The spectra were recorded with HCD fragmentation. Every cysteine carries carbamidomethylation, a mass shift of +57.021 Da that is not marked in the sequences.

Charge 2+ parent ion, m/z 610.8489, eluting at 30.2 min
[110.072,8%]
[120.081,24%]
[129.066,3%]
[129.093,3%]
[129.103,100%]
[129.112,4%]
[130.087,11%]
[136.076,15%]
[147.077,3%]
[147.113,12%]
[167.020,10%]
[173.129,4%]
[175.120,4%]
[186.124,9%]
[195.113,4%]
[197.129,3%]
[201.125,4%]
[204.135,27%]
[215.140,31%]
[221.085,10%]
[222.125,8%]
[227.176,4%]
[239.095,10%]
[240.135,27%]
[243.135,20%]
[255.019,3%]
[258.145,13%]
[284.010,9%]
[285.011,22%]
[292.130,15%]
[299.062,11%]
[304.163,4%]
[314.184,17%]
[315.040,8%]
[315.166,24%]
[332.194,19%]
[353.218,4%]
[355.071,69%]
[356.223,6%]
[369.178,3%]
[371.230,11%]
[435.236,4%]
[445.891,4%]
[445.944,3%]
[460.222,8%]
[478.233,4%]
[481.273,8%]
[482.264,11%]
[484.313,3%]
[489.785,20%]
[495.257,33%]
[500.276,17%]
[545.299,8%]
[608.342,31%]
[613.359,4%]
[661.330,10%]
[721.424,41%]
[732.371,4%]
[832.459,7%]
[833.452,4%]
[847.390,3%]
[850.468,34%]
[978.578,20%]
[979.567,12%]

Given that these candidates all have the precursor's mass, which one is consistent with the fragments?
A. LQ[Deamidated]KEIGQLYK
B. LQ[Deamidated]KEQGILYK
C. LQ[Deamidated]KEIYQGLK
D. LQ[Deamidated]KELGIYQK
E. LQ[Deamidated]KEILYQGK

(E)

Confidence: confident, 99%
Peak labels: 147.113 (y1) | 204.135 (y2) | 332.194 (y3) | 495.257 (y4) | 608.342 (y5) | 721.424 (y6) | 850.468 (y7) | 489.785 (y8^2) | 243.135 (b2) | 371.230 (b3) | 500.276 (b4) | 613.359 (b5) | 129.103 (y1-H2O) | 130.087 (y1-NH3) | 186.124 (y2-H2O) | 314.184 (y3-H2O) | 315.166 (y3-NH3) | 478.233 (y4-NH3) | 832.459 (y7-H2O) | 481.273 (y8-NH3^2) | 545.299 (y9-H2O^2) | 353.218 (b3-H2O) | 482.264 (b4-H2O) | 215.140 (a2) | 227.176 (int. IL) | 258.145 (int. Q[Deamidated]K) | 292.130 (int. YQ) | 484.313 (int. KEIL) | 136.076 (imm(Y))